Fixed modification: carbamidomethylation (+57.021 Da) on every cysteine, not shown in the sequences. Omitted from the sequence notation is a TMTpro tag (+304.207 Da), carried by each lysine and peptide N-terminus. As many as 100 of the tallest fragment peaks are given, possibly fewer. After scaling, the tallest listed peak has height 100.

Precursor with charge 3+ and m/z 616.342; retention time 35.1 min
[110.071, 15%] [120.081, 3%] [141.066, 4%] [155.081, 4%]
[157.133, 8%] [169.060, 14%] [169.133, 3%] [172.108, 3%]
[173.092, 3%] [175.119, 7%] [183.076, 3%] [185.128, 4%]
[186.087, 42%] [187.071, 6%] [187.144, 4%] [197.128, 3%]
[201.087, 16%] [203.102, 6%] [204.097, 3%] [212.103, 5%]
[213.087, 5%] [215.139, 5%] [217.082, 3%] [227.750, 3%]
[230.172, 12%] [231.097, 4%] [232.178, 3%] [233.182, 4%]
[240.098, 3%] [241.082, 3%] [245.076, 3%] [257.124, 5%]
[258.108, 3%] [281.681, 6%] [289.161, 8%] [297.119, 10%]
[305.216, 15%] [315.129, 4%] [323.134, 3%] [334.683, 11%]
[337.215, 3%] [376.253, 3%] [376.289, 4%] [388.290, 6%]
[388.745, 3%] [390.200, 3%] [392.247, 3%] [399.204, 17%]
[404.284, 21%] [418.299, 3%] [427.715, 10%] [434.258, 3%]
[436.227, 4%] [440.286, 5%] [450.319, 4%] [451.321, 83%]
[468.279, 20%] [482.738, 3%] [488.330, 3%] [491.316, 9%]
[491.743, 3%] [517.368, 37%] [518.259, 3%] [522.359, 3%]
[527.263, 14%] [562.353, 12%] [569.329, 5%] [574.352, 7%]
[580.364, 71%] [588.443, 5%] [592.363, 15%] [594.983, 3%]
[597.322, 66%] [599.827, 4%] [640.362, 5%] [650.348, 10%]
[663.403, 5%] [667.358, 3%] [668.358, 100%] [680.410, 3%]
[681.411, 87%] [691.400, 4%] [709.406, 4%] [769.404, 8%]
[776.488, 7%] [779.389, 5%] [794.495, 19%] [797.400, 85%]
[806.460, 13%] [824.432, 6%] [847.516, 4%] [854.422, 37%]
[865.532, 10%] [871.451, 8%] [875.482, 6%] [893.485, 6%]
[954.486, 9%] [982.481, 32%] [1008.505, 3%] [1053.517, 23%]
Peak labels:
451.321 → y1 +K
580.364 → y2 +E
681.411 → y3 +T
794.495 → y4 +L
865.532 → y5 +A
468.279 → b1 +Y
597.322 → b2 +E
668.358 → b3 +A
797.400 → b4 +E
854.422 → b5 +G
982.481 → b6 +Q
1053.517 → b7 +A
562.353 → y2-H2O
281.681 → y2-H2O++
663.403 → y3-H2O
776.488 → y4-H2O
388.745 → y4-H2O++
847.516 → y5-H2O
650.348 → b3-H2O
779.389 → b4-H2O
440.286 → a1
569.329 → a2
640.362 → a3
769.404 → a4
954.486 → a6
157.133 → int AL-CO
169.060 → int EG-H2O
173.092 → int EA-CO
183.076 → int EA-H2O
185.128 → int AL
186.087 → int GQ
187.071 → int EG
187.144 → int LT-CO
197.128 → int LT-H2O
201.087 → int EA
203.102 → int TE-CO
213.087 → int TE-H2O
215.139 → int LT
231.097 → int TE
240.098 → int AEG-H2O
257.124 → int GQA
258.108 → int AEG
297.119 → int EGQ-H2O
315.129 → int EGQ
305.216 → intact tag
Candidate peptides:
* YEAEGQALTEK, probability 0.99
Chemical formula: C69[13C]14H133N15[15N]4O27
Theoretical neutral mass: 1845.9969 Da
Matched intensity: 72%
Backbone bonds with an ion: 10 of 10
Residues the ladder does not order: none

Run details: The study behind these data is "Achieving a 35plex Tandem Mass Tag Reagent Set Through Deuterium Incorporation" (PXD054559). Sample from Homo sapiens. Sample conditions: material: cells. Proteins were cut into peptides with trypsin. Fragmentation technique: HCD.